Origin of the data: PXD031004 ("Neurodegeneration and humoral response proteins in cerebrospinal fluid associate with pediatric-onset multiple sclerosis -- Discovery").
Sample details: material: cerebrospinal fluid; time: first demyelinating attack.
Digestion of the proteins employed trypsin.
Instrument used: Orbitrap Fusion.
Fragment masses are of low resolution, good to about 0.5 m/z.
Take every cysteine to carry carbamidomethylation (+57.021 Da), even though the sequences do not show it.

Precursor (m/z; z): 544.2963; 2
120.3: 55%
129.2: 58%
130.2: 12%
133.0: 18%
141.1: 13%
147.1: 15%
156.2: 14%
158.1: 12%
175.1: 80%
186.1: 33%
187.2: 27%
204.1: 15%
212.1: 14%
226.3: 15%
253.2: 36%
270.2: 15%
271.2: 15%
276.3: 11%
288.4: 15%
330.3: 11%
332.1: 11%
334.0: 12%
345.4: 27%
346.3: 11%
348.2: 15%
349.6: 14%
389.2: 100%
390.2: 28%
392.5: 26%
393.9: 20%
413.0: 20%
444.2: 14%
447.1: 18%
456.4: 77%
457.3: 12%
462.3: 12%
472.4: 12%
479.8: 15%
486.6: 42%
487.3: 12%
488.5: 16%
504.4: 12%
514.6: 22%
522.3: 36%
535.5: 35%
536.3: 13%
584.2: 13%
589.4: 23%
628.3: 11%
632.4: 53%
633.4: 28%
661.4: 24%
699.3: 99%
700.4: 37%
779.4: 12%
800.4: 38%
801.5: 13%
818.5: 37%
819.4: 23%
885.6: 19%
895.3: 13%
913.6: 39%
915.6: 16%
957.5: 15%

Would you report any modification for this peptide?
Nope.

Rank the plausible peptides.
IRADQDTIR [99%]

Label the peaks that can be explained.
ion	m/z
y3	389.2
b6	699.3
y1	175.1
b4	456.4
y5	632.4
b8	913.6
b7	800.4
y7	818.5
b6 iso1	700.4
parent-H2O^2	535.5
y3 iso1	390.2
y5 iso1	633.4
y7 iso1	819.4
y8-NH3	957.5
b2	270.2
y2	288.4
b5	584.2
b7 iso1	801.5
b4 iso1	457.3
y1-NH3	158.1
y4-NH3	487.3
y4	504.4

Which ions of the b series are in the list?
b2, b4, b5, b6, b7 and b8.